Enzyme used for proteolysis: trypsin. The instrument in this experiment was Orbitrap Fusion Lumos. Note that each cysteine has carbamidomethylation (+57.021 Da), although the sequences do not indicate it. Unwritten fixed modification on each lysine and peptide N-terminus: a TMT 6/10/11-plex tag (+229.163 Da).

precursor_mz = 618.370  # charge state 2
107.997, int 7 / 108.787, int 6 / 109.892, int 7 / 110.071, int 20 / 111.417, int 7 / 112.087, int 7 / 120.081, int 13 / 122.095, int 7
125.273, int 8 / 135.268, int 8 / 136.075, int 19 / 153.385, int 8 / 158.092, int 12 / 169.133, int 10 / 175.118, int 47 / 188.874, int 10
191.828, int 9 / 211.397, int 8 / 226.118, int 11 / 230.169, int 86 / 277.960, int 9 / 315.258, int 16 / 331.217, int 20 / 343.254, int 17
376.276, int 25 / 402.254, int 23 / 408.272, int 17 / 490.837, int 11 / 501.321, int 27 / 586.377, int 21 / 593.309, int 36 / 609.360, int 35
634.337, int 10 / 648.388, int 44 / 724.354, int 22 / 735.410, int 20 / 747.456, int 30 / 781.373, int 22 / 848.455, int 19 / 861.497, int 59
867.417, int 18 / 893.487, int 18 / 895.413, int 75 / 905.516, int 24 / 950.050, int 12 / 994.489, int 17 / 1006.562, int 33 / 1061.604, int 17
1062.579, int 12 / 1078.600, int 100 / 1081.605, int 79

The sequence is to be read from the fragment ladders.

The 2+ precursor ion, m/z 618.370, has neutral mass 1234.725 Da.

y series, read from the C-terminus, beginning at water plus a proton (19.018):
y1 175.118: +156.100 = R
y(n) 735.410: +560.292 = an unassigned stretch
y(n) 905.516: +170.106 = perhaps A + V, or G + L/I (order unknown)
The gap from the last y ion to the whole peptide (MH+) is 330.22, which corresponds to T with the terminal +229.16

In the b series, reading runs from the N-terminus and begins at a proton (1.007):
b1 331.217: +330.210 = T with the terminal +229.16
b2 402.254: +71.037 = A
b3 501.321: +99.067 = V
b4 648.388: +147.067 = F
b5 747.456: +99.068 = V
b6 861.497: +114.041 = N
b8 1061.604: +200.107 = perhaps L/I + S, or T + V (order unknown)
The whole peptide (MH+ - H2O) lies 156.12 above the last b ion, matching R

Combined: TAVFVN(200.107 Da)R. These steps give only the mass of each gap.

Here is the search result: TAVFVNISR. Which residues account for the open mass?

- IS: calculated 200.116, observed 200.107
Total: 1234.724 Da calculated, 1234.725 Da from the precursor.

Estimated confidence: confident, 99%
Annotation: 175.118 y1+, 735.410 y6+, 905.516 y8+, 331.217 b1+, 402.254 b2+, 501.321 b3+, 648.388 b4+, 747.456 b5+, 861.497 b6+, 1061.604 b8+, 158.092 y1-NH3+, 609.360 parent-H2O++, 112.087 Imm-R-NH3, 120.081 Imm-F, 230.169 cleaved tag